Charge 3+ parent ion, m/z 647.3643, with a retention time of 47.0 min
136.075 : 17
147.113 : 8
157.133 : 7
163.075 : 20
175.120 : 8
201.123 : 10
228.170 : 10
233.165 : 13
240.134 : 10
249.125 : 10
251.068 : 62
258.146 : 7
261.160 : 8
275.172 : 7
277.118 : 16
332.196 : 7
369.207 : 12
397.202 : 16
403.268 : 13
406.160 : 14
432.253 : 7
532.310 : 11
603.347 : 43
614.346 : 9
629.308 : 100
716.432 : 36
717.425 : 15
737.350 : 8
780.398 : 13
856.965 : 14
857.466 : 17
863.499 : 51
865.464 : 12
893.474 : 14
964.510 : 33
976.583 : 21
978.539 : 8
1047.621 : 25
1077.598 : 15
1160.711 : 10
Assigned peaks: 147.113 = y1 +K, 275.172 = y2 +Q, 403.268 = y3 +K, 532.310 = y4 +E, 603.347 = y5 +A, 716.432 = y6 +L, 863.499 = y7 +F, 432.253 = y7^2, 976.583 = y8 +I, 1047.621 = y9 +A, 1160.711 = y10 +L, 856.965 = y14^2, 614.346 = y15^3 +K, 228.170 = b2 +VK, 780.398 = b6, 893.474 = b7 +L, 964.510 = b8 +A, 1077.598 = b9 +I, 258.146 = y2-17, 233.165 = int. FL-28, 249.125 = int. FE-28, 261.160 = int. FL, 277.118 = int. FE, 332.196 = int. FLA, 406.160 = int. FEE, 857.466 = y14^2 13C
Candidates, best first:
* VKFEEFLAIFLAEKQK, probable
Mods: none
Formula: C94H146N20O24
Theoretical neutral mass: 1939.0819 Da
Mass error: -5.6 ppm
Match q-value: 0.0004
Measured neutral mass: 1939.071 Da
Order not shown by the fragments: F3-F6

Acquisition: The origin of the sample is Pocillopora acuta. Sample details: material: whole larvae (pool of 10); time: planula larva. Enzyme: trypsin. Measured on Q Exactive HF (HCD).